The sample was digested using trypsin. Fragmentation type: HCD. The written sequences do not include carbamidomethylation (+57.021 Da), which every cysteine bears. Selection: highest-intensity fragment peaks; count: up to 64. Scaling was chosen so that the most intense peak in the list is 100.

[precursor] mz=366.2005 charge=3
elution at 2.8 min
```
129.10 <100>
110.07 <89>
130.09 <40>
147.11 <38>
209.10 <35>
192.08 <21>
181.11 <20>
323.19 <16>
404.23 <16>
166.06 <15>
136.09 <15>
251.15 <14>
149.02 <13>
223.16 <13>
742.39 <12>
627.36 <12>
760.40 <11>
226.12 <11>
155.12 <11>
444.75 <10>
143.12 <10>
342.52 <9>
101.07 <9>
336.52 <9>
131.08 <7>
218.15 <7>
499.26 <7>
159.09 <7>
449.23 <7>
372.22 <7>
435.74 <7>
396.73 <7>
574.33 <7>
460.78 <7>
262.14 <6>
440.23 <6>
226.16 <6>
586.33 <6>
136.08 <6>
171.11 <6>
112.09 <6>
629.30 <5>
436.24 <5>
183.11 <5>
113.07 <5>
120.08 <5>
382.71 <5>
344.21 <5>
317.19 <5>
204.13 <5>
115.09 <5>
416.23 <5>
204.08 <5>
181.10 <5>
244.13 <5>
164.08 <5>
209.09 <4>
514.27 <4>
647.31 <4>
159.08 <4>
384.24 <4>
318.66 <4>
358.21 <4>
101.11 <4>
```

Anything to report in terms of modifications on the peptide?
Modifications to report: none.

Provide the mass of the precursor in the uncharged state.
M = (m/z − 1.00728) × 3 = 1095.580 Da.

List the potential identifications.
AHLNRDKDK (confidence 98%)

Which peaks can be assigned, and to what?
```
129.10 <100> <y1-18>
110.07 <89> <imm. H>
130.09 <40> <y1-17>
147.11 <38> <y1>
209.10 <35> <b2>
192.08 <21> <?>
181.11 <20> <a2>
323.19 <16> <?>
404.23 <16> <?>
166.06 <15> <?>
136.09 <15> <?>
251.15 <14> <?>
149.02 <13> <?>
223.16 <13> <?>
742.39 <12> <?>
627.36 <12> <?>
760.40 <11> <?>
226.12 <11> <?>
155.12 <11> <?>
444.75 <10> <y7^2>
143.12 <10> <?>
342.52 <9> <y8^3>
101.07 <9> <?>
336.52 <9> <?>
131.08 <7> <?>
218.15 <7> <?>
499.26 <7> <internal LNRD>
159.09 <7> <?>
449.23 <7> <?>
372.22 <7> <y3-18>
435.74 <7> <y7-18^2>
396.73 <7> <?>
574.33 <7> <?>
460.78 <7> <?>
262.14 <6> <y2>
440.23 <6> <?>
226.16 <6> <?>
586.33 <6> <?>
136.08 <6> <?>
171.11 <6> <?>
112.09 <6> <imm. R-17>
629.30 <5> <?>
436.24 <5> <?>
183.11 <5> <?>
113.07 <5> <?>
120.08 <5> <?>
382.71 <5> <?>
344.21 <5> <?>
317.19 <5> <?>
204.13 <5> <?>
115.09 <5> <?>
416.23 <5> <?>
204.08 <5> <?>
181.10 <5> <?>
244.13 <5> <y2-18>
164.08 <5> <?>
209.09 <4> <?>
514.27 <4> <internal NRDK>
647.31 <4> <?>
159.08 <4> <?>
384.24 <4> <internal LNR>
318.66 <4> <?>
358.21 <4> <?>
101.11 <4> <imm. K>
```